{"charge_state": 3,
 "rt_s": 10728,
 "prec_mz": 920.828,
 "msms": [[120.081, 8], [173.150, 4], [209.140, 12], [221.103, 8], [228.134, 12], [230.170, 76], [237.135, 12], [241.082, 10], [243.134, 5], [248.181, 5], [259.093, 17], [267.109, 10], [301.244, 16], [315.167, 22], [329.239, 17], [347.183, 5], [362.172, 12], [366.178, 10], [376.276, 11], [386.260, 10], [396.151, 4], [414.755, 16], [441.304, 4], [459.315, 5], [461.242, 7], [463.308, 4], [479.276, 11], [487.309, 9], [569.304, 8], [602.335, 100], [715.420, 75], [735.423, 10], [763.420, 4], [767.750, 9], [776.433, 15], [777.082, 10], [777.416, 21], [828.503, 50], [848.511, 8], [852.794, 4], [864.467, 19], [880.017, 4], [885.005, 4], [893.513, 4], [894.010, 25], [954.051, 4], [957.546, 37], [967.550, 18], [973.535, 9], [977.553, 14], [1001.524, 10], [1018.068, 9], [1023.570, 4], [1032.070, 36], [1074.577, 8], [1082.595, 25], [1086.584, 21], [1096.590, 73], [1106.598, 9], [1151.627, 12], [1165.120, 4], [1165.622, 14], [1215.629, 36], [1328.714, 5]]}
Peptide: (tmt)-VGTDLLEEEITK(tmt)FEEHVQSV, 99%
Monoisotopic mass: 2759.4635 Da
Bond coverage: 15 of 19
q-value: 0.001
Source protein: Elongation factor 1-delta (EEF1D, P29692)
Residues: 254-273
Stretches of unproven order: T11-K12, V17-V20
Fragment assignments:
| m/z | ion |
|---|---|
| 602.335 | b4+ |
| 230.170 | intact tag |
| 715.420 | b5+ |
| 1096.590 | b15++ |
| 828.503 | b6+ |
| 957.546 | b7+ |
| 1215.629 | b9+ |
| 1032.070 | b14++ |
| 894.010 | b12++ |
| 315.167 | y3-H2O+ |
| 1086.584 | b8+ |
| 967.550 | b13++ |
| 259.093 | int. EE |
| 329.239 | b1+ |
| 301.244 | a1+ |
| 209.140 | int. HV-CO |
| 237.135 | int. HV |
| 228.134 | int. VQ |
| 735.423 | int. TK(tmt)FE |
| 267.109 | int. EH |
| 366.178 | int. EHV |
| 241.082 | int. EE-H2O |
| 386.260 | b2+ |
| 487.309 | b3+ |
| 120.081 | F immonium |
| 569.304 | y5+ |
| 1328.714 | b10+ |
| 459.315 | a3+ |
| 243.134 | int. LE |
| 763.420 | int. K(tmt)FEE |
| 885.005 | b12-H2O++ |
| 1165.120 | b16++ |
| 396.151 | int. EEH |

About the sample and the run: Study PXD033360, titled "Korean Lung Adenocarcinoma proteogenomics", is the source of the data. The biological material was derived from Homo sapiens. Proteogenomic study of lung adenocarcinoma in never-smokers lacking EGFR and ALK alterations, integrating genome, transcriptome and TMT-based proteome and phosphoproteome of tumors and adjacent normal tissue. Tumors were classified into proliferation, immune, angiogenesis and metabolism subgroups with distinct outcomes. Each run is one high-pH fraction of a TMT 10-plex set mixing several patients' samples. Experimental condition: material: lung tissue; clinical group: never-smoker lung adenocarcinoma without EGFR or ALK alteration; extract: tryptic peptides, high-pH reversed-phase fraction, global proteome; fraction: 24. Digest: trypsin. The instrument in this experiment was Q Exactive; ions were fragmented by HCD.